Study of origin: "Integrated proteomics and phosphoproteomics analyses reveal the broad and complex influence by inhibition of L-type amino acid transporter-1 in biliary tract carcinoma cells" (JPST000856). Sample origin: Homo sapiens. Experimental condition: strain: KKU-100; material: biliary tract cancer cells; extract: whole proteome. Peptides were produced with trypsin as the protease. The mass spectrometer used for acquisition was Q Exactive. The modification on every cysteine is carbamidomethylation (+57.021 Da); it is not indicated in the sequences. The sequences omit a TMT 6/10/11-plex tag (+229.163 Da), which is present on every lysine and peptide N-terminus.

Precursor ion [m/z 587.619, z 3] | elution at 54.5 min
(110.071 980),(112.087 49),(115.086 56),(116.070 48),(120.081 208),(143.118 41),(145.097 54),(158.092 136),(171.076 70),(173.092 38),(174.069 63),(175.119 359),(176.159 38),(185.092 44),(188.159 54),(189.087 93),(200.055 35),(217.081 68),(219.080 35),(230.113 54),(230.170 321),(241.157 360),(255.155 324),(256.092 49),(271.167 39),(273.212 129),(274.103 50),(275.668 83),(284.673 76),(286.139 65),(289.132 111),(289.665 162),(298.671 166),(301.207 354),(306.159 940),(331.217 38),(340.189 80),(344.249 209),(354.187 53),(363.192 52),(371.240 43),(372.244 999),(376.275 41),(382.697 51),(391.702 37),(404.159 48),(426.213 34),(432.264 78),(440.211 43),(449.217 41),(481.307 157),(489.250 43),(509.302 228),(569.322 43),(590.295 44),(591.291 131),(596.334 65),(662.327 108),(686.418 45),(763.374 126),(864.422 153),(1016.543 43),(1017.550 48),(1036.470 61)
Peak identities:
* 110.071 = imm H
* 112.087 = imm R-NH3
* 145.097 = internal TA-CO
* 158.092 = y1-NH3
* 173.092 = internal TA
* 175.119 = y1
* 189.087 = internal SE-CO
* 217.081 = internal SE
* 230.113 = internal TAG
* 230.170 = intact tag
* 255.155 = b3++
* 256.092 = internal SEG-H2O
* 273.212 = a1
* 274.103 = internal SEG
* 286.139 = internal GLD
* 289.132 = y2-NH3
* 289.665 = b4-H2O++
* 298.671 = b4++
* 301.207 = b1
* 306.159 = y2
* 344.249 = a2
* 354.187 = b5-H2O++
* 363.192 = b5++
* 372.244 = b2
* 382.697 = b6-H2O++
* 391.702 = b6++
* 404.159 = y3-NH3
* 440.211 = b7-H2O++
* 449.217 = b7++
* 481.307 = a3
* 509.302 = b3
* 591.291 = y5
* 596.334 = b4
* 662.327 = y6
* 763.374 = y7
* 864.422 = y8
* 1036.470 = y10
Match: AAHSEGN[Deamidated]TTAGLDMR
Probability: 99%
PTMs: deamidation on N7; Intensity explained: 79%; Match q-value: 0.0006; From protein: T-complex protein 1 subunit beta (CCT2, P78371); Location: 467-481; Precursor neutral mass: 1759.835 Da; Residues the ladder does not order: G11-D13